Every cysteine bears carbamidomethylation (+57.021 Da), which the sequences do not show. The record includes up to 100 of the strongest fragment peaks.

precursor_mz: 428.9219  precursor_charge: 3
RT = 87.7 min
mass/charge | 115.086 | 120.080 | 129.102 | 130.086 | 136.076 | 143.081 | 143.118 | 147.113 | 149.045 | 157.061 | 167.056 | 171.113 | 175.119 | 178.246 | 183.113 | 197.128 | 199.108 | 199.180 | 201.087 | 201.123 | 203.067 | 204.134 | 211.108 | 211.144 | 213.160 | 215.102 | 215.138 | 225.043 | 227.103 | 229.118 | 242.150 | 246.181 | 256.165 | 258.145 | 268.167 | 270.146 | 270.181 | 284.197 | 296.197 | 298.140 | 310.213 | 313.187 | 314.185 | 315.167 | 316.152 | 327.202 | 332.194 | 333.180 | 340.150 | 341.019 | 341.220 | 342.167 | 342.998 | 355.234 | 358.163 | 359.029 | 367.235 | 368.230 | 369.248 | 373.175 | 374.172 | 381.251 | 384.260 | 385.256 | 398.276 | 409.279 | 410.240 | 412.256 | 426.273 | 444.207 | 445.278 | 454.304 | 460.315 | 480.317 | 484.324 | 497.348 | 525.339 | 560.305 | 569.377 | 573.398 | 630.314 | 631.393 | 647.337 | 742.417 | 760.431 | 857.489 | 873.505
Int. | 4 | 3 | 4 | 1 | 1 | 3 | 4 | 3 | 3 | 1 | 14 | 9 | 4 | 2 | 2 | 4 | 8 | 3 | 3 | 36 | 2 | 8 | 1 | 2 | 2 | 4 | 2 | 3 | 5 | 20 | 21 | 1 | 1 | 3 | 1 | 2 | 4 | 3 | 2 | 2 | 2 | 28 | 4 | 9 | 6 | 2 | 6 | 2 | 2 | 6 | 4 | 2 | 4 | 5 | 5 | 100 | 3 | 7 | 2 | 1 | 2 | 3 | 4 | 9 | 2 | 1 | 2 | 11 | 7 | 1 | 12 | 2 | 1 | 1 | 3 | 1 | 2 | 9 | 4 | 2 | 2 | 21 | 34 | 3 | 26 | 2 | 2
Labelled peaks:
- a2, 115.09
- y1-H2O, 129.10
- y1-NH3, 130.09
- b2, 143.08
- y1, 147.11
- y2, 204.13
- b3, 242.15
- int(VAV), 270.18
- int(AVL), 284.20
- int(ISD-H2O), 298.14
- b4, 313.19
- y3-H2O, 314.19
- y3-NH3, 315.17
- int(ISD), 316.15
- y3, 332.19
- int(AVAV), 341.22
- a5, 384.26
- b5, 412.26
- int(SDLQ), 444.21
- y4, 445.28
- a6, 497.35
- b6, 525.34
- y5, 560.31
- y6-NH3, 630.31
- y6, 647.34
- y7-H2O, 742.42
- y8, 873.51
Peptide: AAVAVLISDLQGK
Conf.: 99%
Mods: none; Elemental formula: C57H101N15O18; Calculated mass: 1283.7449 Da; Mass error: -0.8 ppm; Backbone bonds with an ion: 11 of 12; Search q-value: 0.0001; Neutral mass: 1283.744 Da; Residues whose order the peaks leave open: none

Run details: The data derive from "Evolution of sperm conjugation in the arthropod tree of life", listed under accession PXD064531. Recorded for this sample: organism: Cuerna striata; material: spermatostyles (pooled from several males); extract: SDS-PAGE gel slice, in-gel tryptic digest; fraction: gel slice 3. Peptides were generated by digestion with trypsin. The mass spectrometer used for acquisition was Orbitrap Fusion Lumos.